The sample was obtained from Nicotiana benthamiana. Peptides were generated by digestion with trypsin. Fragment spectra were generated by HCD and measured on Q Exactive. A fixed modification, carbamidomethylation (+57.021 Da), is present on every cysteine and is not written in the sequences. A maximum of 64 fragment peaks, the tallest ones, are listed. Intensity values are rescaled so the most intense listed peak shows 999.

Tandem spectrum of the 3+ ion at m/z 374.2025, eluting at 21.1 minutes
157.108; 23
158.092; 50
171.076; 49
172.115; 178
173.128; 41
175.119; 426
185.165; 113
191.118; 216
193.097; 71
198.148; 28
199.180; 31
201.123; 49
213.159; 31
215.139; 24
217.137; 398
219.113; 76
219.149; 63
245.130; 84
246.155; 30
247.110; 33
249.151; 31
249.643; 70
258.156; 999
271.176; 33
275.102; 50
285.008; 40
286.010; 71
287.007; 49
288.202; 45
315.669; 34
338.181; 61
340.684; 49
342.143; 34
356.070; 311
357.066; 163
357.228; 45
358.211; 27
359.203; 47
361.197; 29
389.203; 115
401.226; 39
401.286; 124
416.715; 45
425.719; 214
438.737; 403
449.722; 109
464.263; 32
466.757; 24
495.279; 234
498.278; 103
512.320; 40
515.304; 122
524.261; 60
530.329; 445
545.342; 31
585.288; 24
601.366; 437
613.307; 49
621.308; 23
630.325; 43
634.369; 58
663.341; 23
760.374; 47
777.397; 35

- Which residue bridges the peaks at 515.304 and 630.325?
  The peaks are 115.021 apart, matching aspartate (D) with residue mass 115.027.

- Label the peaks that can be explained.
  157.108 is y_1-H2O+ | 158.092 is y_1-NH3+ | 175.119 is y_1+ | 185.165 is internal LV-CO | 213.159 is internal LV | 217.137 is a_2+ | 245.130 is b_2+ | 249.151 is y_4-H2O++ | 249.643 is y_4-NH3++ | 258.156 is y_4++ | 315.669 is y_5++ | 389.203 is y_6++ | 401.226 is y_3-NH3+ | 438.737 is y_7++ | 495.279 is y_8++ | 498.278 is y_4-NH3+ | 515.304 is y_4+ | 613.307 is y_5-NH3+ | 630.325 is y_5+ | 760.374 is y_6-NH3+ | 777.397 is y_6+

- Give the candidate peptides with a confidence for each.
  MLVFDPSRR
Est. probability: 0.99